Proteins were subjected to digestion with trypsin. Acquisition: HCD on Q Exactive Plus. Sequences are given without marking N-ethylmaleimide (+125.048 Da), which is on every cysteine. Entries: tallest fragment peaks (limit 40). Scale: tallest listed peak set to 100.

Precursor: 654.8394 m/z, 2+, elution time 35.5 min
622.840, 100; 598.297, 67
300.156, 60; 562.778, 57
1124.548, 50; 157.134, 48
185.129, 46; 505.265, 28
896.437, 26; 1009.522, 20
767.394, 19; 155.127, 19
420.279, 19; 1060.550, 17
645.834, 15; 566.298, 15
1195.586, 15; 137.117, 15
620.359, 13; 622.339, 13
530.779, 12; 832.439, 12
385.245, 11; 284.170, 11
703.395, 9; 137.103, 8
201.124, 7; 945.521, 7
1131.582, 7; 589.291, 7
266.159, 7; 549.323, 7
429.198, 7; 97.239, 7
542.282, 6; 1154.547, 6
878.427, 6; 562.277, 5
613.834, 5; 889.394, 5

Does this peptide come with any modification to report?
Yes, it carries oxidation on M6, a heavy SILAC label on K9 and a heavy SILAC label on K11.

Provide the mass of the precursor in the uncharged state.
Take the m/z, subtract 1.00728, multiply what remains by 2, and you get 1307.664 Da.

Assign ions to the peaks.
155.127: y1, 284.170: y2, 420.279: y3, 549.323: y4, 620.359: y5, 767.394: y6, 896.437: y7, 1009.522: y8, 505.265: y8²⁺, 1124.548: y9, 562.778: y9²⁺, 1195.586: y10, 598.297: y10²⁺, 185.129: b2, 300.156: b3, 542.282: b5, 889.394: b8, 1154.547: b10, 137.117: y1-H2O, 266.159: y2-H2O, 703.395: y6-CH4SO, 832.439: y7-CH4SO, 878.427: y7-H2O, 945.521: y8-CH4SO, 1060.550: y9-CH4SO, 530.779: y9-CH4SO²⁺, 1131.582: y10-CH4SO, 566.298: y10-CH4SO²⁺, 589.291: y10-H2O²⁺, 157.134: a2, 622.840: p-CH4SO²⁺, 645.834: p-H2O²⁺, 429.198: int. ADLE

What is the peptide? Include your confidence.
1. IADLEM[Oxidation]AEK[Label:13C(6)15N(2)]EK[Label:13C(6)15N(2)] 0.99

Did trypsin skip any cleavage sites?
Missed sites: 0.

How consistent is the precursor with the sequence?
Calculated m/z: 654.8380; error: +2.2 ppm.

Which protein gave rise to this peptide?
T-complex protein 1 subunit beta (CCT2, Q9W392), residues 264 to 274.